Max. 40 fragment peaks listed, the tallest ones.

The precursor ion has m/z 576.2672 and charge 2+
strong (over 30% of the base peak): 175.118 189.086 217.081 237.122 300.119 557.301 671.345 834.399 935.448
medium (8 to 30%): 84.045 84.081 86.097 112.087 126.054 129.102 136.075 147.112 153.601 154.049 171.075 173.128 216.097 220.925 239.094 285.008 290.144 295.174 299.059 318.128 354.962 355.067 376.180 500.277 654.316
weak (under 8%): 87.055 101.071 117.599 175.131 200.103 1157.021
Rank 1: SETYNGPIDR
Confidence: 0.99
Calculated monoisotopic mass: 1150.5255 Da
Mass error: -4.9 ppm
Intensity explained: 68%
Bonds covered: 7 of 9
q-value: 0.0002
Source protein: DUF262 domain-containing protein (NITMOv2_3340, A0A0K2GFJ8)
Position in protein: 341-350
Taxon: Nitrospira moscoviensis
Precursor neutral mass: 1150.520 Da
Residues the ladder does not order: S1-E2, P7-I8
Assignments: 189.086 -> a2; 217.081 -> b2; 671.345 -> y6; 175.118 -> y1; 557.301 -> y5; 935.448 -> y8; 300.119 -> b3-H2O; 834.399 -> y7; 136.075 -> immonium Y; 500.277 -> y4; 318.128 -> b3; 86.097 -> immonium L/I; 654.316 -> y6-NH3; 290.144 -> y2; 112.087 -> immonium R-NH3; 84.045 -> immonium E-H2O; 87.055 -> immonium N

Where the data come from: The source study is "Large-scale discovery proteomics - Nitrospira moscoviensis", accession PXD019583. Organism of origin: Nitrospira moscoviensis. The sample: run type: fraction series; strain: M-1; genome: NZ_CP011801.1; material: cells; medium: NOB mineral salts medium with nitrite; setting: membrane bioreactor, steady state; extract: soluble protein fraction, high pH reversed-phase fractionated; fraction: high pH fraction 2. Protein digestion was performed with trypsin. Acquisition was done on Q Exactive.